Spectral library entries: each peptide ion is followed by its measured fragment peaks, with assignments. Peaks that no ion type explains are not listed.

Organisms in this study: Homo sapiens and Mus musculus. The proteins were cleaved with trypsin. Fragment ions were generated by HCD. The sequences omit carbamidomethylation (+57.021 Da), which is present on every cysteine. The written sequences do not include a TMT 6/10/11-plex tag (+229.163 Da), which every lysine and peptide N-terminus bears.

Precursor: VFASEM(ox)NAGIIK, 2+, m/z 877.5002
230.170 <1.00> [intact tag]; 301.243 <0.40> [a1]; 329.238 <0.42> [b1]; 376.275 <0.48> [y1]; 448.312 <0.11> [a2]; 476.306 <0.28> [b2]
489.358 <0.29> [y2]; 519.349 <0.03> [a3]; 547.343 <0.19> [b3]; 602.441 <0.06> [y3]; 606.378 <0.05> [a4]; 616.360 <0.03> [b4-H2O]
634.374 <0.13> [b4]; 659.463 <0.18> [y4]; 730.500 <0.10> [y5]; 735.421 <0.10> [a5]; 763.415 <0.16> [b5]; 844.541 <0.06> [y6]
845.495 <0.42> [p-CH4SO^2]; 846.451 <0.08> [b6-CH4SO]; 927.575 <0.09> [y7-CH4SO]; 960.493 <0.09> [b7-CH4SO]; 1031.533 <0.08> [b8-CH4SO]; 1056.629 <0.04> [y8-CH4SO]
1088.550 <0.10> [b9-CH4SO]; 1201.637 <0.09> [b10-CH4SO]; 1214.687 <0.06> [y10-CH4SO]; 1314.717 <0.05> [b11-CH4SO]; 1361.750 <0.09> [y11-CH4SO]
Confidence in the match: 99%

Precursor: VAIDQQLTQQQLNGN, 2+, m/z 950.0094
133.060 <0.05> [y1]; 172.071 <0.09> [y2-H2O]; 173.055 <0.05> [y2-NH3]; 190.082 <0.07> [y2]; 212.102 <0.05> [int(TQ-H2O)]; 214.155 <0.05> [int(QL-CO)]
228.133 <0.09> [int(LN)]; 230.113 <0.15> [int(TQ)]; 230.170 <0.39> [intact tag]; 242.150 <0.05> [int(QL)]; 244.092 <0.09> [int(DQ)]; 257.124 <0.26> [int(QQ)]
286.114 <0.05> [y3-H2O]; 287.099 <0.08> [y3-NH3]; 301.244 <0.14> [a1]; 304.125 <0.05> [y3]; 329.239 <0.29> [b1]; 358.172 <0.08> [int(TQQ)]
372.282 <0.05> [a2]; 400.276 <0.48> [b2]; 485.365 <0.05> [a3]; 513.360 <0.50> [b3]; 628.387 <1.00> [b4]; 728.449 <0.09> [a5]
756.445 <0.47> [b5]; 856.508 <0.23> [a6]; 884.503 <0.89> [b6]; 969.591 <0.09> [a7]; 997.586 <0.45> [b7]; 1080.623 <0.16> [b8-H2O]
1098.636 <0.23> [b8]; 1208.679 <0.06> [b9-H2O]; 1226.698 <0.12> [b9]; 1354.753 <0.06> [b10]
Confidence in the match: 99%

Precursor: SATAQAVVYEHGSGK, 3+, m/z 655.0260
110.071 <0.30> [immonium H]; 136.075 <0.20> [immonium Y]; 195.087 <0.08> [int(HG)]; 230.170 <0.55> [intact tag]; 267.109 <0.06> [int(EH)]; 280.665 <0.06> [y4-NH3^2]
289.179 <0.08> [y4^2]; 348.704 <0.06> [y5-H2O^2]; 357.709 <0.34> [y5^2]; 376.276 <0.15> [y1]; 388.240 <0.08> [b2]; 433.298 <0.19> [y2]
489.287 <0.17> [b3]; 520.329 <0.25> [y3]; 560.326 <0.25> [b4]; 577.352 <1.00> [y4]; 660.388 <0.05> [a5]; 688.384 <0.46> [b5]
714.410 <0.34> [y5]; 731.428 <0.05> [a6]; 759.421 <0.75> [b6]; 825.441 <0.07> [y6-H2O]; 843.454 <0.15> [y6]; 858.489 <0.42> [b7]
957.559 <0.23> [b8]; 1006.515 <0.14> [y7]; 1105.586 <0.05> [y8]; 1249.671 <0.06> [b10]; 1250.667 <0.08> [b10 13C]
Confidence in the match: 99%